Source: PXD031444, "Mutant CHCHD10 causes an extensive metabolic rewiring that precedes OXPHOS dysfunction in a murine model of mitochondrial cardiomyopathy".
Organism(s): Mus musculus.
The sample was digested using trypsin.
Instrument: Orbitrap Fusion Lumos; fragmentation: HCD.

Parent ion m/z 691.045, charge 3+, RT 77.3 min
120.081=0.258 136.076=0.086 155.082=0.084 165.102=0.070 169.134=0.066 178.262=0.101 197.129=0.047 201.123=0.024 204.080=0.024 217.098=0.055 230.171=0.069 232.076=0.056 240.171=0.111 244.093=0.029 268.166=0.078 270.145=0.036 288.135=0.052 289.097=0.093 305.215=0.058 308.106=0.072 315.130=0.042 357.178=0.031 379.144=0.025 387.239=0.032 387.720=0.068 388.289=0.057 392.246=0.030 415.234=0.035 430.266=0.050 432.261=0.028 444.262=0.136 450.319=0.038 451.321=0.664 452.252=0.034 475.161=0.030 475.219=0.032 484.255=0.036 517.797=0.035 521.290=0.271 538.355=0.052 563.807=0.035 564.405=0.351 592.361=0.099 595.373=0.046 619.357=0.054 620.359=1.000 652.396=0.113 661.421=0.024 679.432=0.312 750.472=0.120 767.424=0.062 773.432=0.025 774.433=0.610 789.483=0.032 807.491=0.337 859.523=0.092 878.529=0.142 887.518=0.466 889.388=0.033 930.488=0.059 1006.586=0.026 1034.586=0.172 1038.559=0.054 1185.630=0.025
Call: STVSLIWSAPVYDGGSK(tmtpro)
Confidence in the match: 85%
Could also be: something unlisted (15%)
Molecular formula: C88[13C]7H148N20[15N]2O29; Monoisotopic mass: 2070.0958 Da; Share of listed intensity explained: 17%; Bond coverage: 7 of 16; Order not fixed by the main ion series: S1-A9, P10-V11
Fragment annotation:
- Imm-Y, 136.08
- b3-H2O, 270.15
- cleaved tag, 305.22
- b4-H2O, 357.18
- y1, 451.32
- y2, 538.36
- y8++, 563.81
- y3, 595.37
- y4, 652.40
- y5, 767.42
- y6, 930.49